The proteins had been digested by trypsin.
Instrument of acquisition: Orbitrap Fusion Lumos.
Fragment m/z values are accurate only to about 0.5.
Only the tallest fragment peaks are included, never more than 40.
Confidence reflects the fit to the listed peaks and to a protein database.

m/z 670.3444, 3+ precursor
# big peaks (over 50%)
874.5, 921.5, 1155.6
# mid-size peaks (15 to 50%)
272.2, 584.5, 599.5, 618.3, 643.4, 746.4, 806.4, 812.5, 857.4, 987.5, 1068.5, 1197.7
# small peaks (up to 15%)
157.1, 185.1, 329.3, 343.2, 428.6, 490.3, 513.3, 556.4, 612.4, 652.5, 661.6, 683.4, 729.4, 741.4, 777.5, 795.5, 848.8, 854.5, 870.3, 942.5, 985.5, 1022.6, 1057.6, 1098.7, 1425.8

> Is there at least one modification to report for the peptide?
No.

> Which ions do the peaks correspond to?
{"490.3": "y4", "618.3": "y5 +Q", "746.4": "y6 +Q", "874.5": "y7 +Q", "987.5": "y8 +I", "1197.7": "y10 +PL", "599.5": "y10++", "777.5": "y14++", "343.2": "b3 +VNE", "513.3": "b5 +LG", "612.4": "b6 +V", "683.4": "b7 +A", "812.5": "b8 +E", "1022.6": "b10 +PL", "157.1": "y1-H2O", "729.4": "y6-NH3", "857.4": "y7-NH3", "795.5": "b8-NH3", "584.5": "a6"}

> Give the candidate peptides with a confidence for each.
VNELGVAEPLIQQQGEER
ID confidence: strong

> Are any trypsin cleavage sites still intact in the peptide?
No missed cleavages.

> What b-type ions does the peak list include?
b3, b5, b6, b7, b8 and b10.

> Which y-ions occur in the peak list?
y4, y5, y6, y7, y8, y10 and y14.